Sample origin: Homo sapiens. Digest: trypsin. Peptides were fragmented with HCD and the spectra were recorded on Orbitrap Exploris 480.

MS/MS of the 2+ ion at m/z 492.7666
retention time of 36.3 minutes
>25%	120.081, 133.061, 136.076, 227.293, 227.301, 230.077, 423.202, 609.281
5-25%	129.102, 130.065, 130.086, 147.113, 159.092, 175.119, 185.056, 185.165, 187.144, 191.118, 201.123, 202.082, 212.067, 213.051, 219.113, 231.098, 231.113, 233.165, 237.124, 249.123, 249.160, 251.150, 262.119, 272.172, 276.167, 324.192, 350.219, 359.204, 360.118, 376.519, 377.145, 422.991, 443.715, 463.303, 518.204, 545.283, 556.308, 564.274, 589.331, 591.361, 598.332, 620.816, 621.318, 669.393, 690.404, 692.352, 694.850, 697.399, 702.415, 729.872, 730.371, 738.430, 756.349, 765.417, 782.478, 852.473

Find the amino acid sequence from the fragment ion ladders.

The precursor has m/z 492.7666 and charge 2+, which gives a neutral mass of 983.519 Da.

b ions: N-terminus first, starting mass one proton (1.007):
b? 350.219: +349.212 = an unread stretch
b? 463.303: +113.084 = L/I
b? 591.361: +128.058 = Q
b? 738.430: +147.069 = F
b? 852.473: +114.043 = N
Going from the last b ion to the whole peptide (MH+ minus water): 114.04 = N

So far the sequence reads [349.212]LQFNN, with masses in place of the unread parts. L = Leu or Ile.

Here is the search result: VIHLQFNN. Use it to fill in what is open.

349.212 Da is VIH, whose residues add up to 349.211.
Total: 983.519 Da calculated, 983.519 Da from the precursor.

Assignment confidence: 95%
Assignments:
- imm. F, 120.081
- y(1)+, 133.061
- a(2)+, 185.165
- y(2)-NH3+, 230.077
- b(3)+, 350.219
- y(3)-NH3+, 377.145
- b(4)+, 463.303
- b(5)+, 591.361
- b(6)+, 738.430
- b(7)+, 852.473